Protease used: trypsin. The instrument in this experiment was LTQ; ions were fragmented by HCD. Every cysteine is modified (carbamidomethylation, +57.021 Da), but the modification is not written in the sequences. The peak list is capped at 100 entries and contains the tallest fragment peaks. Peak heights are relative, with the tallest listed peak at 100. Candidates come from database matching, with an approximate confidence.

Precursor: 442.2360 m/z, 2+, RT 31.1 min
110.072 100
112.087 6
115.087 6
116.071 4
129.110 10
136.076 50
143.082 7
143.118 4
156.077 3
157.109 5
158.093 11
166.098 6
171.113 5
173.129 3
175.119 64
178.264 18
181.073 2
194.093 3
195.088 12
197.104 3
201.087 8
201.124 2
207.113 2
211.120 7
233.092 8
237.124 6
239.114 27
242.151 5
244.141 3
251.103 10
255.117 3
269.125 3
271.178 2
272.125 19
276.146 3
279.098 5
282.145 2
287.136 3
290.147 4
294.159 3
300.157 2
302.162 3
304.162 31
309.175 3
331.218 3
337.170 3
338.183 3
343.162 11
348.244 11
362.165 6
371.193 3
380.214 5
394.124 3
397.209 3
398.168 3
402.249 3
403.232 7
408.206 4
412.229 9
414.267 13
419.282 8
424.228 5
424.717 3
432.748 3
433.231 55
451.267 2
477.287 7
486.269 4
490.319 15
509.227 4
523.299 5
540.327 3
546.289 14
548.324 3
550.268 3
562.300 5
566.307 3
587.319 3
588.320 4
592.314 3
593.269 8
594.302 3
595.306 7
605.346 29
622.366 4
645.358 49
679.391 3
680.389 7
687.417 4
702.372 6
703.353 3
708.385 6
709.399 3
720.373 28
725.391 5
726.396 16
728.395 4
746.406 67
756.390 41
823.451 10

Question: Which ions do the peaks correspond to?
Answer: 175.12 -> y1 | 304.16 -> y2 | 546.29 -> y4 | 645.36 -> y5 | 746.41 -> y6 | 239.11 -> b2 | 338.18 -> b3 | 451.27 -> b4 | 157.11 -> y1-H2O | 158.09 -> y1-NH3 | 287.14 -> y2-NH3 | 728.40 -> y6-H2O | 562.30 -> b5-H2O | 211.12 -> a2 | 433.23 -> p-H2O++ | 173.13 -> internal-TV-CO | 201.12 -> internal-TV | 110.07 -> immonium H | 112.09 -> immonium R-NH3

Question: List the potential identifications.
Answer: HTVLEER (0.99)